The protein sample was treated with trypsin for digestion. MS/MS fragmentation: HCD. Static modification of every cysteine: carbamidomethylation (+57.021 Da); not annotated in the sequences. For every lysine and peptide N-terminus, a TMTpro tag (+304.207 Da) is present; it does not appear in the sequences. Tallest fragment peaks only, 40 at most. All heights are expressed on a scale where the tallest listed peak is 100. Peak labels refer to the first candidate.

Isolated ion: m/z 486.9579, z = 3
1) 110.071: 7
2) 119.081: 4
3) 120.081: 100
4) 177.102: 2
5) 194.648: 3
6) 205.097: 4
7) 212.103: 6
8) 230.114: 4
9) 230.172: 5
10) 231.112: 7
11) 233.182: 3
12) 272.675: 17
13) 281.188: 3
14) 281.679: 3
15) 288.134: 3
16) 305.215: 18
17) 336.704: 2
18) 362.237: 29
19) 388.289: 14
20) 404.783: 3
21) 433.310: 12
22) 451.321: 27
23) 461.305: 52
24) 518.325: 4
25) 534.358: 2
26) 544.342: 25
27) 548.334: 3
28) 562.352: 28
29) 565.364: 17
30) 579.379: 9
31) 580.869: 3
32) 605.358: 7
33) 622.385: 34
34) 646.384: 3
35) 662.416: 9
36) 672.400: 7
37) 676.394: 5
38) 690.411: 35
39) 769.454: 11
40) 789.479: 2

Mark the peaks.
451.321 y1, 565.364 y2, 622.385 y3, 769.454 y4, 362.237 b1, 461.305 b2, 562.352 b3, 690.411 b4, 548.334 y2-NH3, 605.358 y3-NH3, 544.342 b3-H2O, 672.400 b4-H2O, 433.310 a2, 534.358 a3, 662.416 a4, 177.102 int(FG-CO), 205.097 int(FG), 212.103 int(TQ-H2O), 230.114 int(TQ), 120.081 immonium F, 305.215 cleaved tag

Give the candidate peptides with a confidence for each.
GVTQFGNK
Confidence: secure, 99%

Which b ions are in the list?
b1, b2, b3 and b4.

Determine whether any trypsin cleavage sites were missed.
There are none.

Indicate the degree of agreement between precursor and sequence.
Compared with the calculated m/z (486.9569), the error amounts to +2.1 ppm.